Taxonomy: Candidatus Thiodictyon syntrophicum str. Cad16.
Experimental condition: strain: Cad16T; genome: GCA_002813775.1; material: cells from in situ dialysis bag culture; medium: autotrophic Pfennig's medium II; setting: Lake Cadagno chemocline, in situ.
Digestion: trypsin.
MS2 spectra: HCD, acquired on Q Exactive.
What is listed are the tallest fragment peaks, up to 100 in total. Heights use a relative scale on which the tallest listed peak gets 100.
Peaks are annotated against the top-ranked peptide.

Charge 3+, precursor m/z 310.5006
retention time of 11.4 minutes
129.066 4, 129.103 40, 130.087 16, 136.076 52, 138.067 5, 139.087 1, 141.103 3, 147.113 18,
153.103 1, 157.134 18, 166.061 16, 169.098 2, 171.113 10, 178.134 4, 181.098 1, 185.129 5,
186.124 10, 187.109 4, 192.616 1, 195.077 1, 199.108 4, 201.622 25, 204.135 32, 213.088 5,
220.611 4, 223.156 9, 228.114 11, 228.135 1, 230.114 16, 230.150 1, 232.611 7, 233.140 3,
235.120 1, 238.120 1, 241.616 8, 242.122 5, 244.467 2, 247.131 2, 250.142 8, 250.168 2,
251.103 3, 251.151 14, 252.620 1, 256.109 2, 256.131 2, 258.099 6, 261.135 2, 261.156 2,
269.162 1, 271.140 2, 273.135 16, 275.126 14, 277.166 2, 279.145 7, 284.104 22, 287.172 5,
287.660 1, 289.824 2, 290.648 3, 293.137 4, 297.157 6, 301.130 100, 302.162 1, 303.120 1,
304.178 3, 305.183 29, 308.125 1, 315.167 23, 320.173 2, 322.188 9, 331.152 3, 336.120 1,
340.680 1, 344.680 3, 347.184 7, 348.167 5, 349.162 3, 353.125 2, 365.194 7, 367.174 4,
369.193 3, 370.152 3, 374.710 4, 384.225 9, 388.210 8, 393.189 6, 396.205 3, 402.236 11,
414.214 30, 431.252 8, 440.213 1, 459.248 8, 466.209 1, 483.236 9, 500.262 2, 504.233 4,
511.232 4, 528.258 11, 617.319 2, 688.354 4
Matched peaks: 147.113: y(1); 204.135: y(2); 305.183: y(3); 402.236: y(4); 201.622: y(4)^2; 301.130: b(2); 414.214: b(3); 528.258: b(4); 129.103: y(1)-H2O; 130.087: y(1)-NH3; 186.124: y(2)-H2O; 187.109: y(2)-NH3; 287.172: y(3)-H2O; 384.225: y(4)-H2O; 192.616: y(4)-H2O^2; 374.710: y(7)-H2O^2; 396.205: b(3)-H2O; 511.232: b(4)-NH3; 273.135: a(2); 500.262: a(4); 171.113: PT-CO internal; 181.098: PT-H2O internal; 199.108: PT internal; 223.156: HI-CO internal; 228.135: IN internal; 238.120: PTG-H2O internal; 251.151: HI internal; 256.131: PTG internal; 365.194: HIN internal; 136.076: immonium Y
First choice: YHINPTGK
Estimated probability: 99%
Mods: none; Molecular formula: C42H64N12O12; Monoisotopic mass: 928.4767 Da; Intensity explained: 58%; Bond coverage: 6 of 7; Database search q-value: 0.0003; From protein: S-adenosylmethionine synthase (metK, A0A2K8UGG9); Residues: 231-238; Taxon: Candidatus Thiodictyon; Precursor neutral mass: 928.480 Da